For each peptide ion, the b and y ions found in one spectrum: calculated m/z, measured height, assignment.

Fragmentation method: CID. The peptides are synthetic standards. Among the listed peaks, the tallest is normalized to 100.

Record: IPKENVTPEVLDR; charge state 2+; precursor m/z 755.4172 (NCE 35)
339.239 5 b3
403.230 4 y3
440.250 1 b8 2+
468.282 5 b4
502.298 5 y4
554.306 3 b10 2+
582.325 5 b5
631.341 3 y5
650.349 89 y11 2+
668.361 2 b12 2+
681.393 25 b6
698.875 100 y12 2+
728.394 38 y6
782.441 13 b7
829.441 46 y7
928.510 11 y8
1008.536 4 b9
1042.553 29 y9
1107.604 5 b10
1171.595 30 y10
1220.688 2 b11
1299.690 10 y11
1335.715 11 b12

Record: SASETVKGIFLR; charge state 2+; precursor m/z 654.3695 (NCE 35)
246.108 3 b3
288.203 3 y2
367.240 3 y6 2+
375.151 2 b4
416.774 2 y7 2+
435.271 19 y3
467.298 11 y8 2+
476.199 8 b5
531.819 5 y9 2+
548.355 10 y4
575.267 42 b6
605.377 100 y5
610.854 5 y11 2+
703.362 1 b7
733.472 70 y6
760.384 4 b8
832.540 30 y7
873.468 9 b9
933.588 26 y8
1020.536 3 b10
1062.631 6 y9
1133.620 5 b11
1149.663 5 y10

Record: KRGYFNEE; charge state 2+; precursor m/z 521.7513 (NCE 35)
148.060 1 y1
277.103 10 y2
285.203 7 b2
326.682 3 b5 2+
383.703 4 b6 2+
391.146 11 y3
448.225 100 b7 2+
457.704 26 y7 2+
505.288 17 b4
538.214 2 y4
652.357 23 b5
701.278 2 y5
758.299 3 y6
766.399 31 b6
895.442 12 b7
914.400 7 y7

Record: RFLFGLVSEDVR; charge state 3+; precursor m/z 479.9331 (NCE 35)
175.119 2 y1
274.187 11 y2
303.148 31 y5 2+
352.682 34 y6 2+
367.721 17 b6 2+
389.214 16 y3
409.224 2 y7 2+
417.261 86 b3
437.735 3 y8 2+
460.771 22 b8 2+
518.257 22 y4
525.293 8 b9 2+
564.329 3 b4
582.806 8 b10 2+
605.289 100 y5
621.351 15 b5
632.340 7 b11 2+
704.357 16 y6
734.435 55 b6
833.503 15 b7

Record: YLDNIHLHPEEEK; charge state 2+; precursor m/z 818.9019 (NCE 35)
276.155 5 y2
277.155 4 b2
392.182 3 b3
405.198 4 y3
503.759 4 b8 2+
506.225 7 b4
509.751 6 y8 2+
534.241 6 y4
566.293 3 y9 2+
616.807 3 b10 2+
619.309 11 b5
623.315 20 y10 2+
631.293 100 y5
680.828 32 y11 2+
737.370 11 y12 2+
745.849 26 b12 2+
756.367 26 b6
768.352 53 y6
869.452 41 b7
881.436 28 y7
1006.510 83 b8
1018.495 58 y8
1103.563 1 b9
1131.579 5 y9
1232.606 10 b10
1245.622 4 y10
1360.649 5 y11
1361.648 19 b11
1490.691 4 b12

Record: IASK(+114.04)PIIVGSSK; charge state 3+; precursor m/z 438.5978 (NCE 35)
185.128 21 b2
239.137 24 y5 2+
257.653 2 b4 2+
272.160 2 b3
295.679 21 y6 2+
306.179 2 b5 2+
321.177 7 y3
362.721 28 b6 2+
378.198 90 y4
400.747 21 y8 2+
419.263 77 b7 2+
468.797 29 b8 2+
477.267 100 y5
497.308 5 b9 2+
514.298 7 b4
521.816 3 y9 2+
540.824 3 b10 2+
565.332 80 y10 2+
584.340 2 b11 2+
590.351 40 y6
600.851 25 y11 2+
611.351 2 b5
703.435 3 y7
724.435 17 b6
800.488 7 y8
837.519 15 b7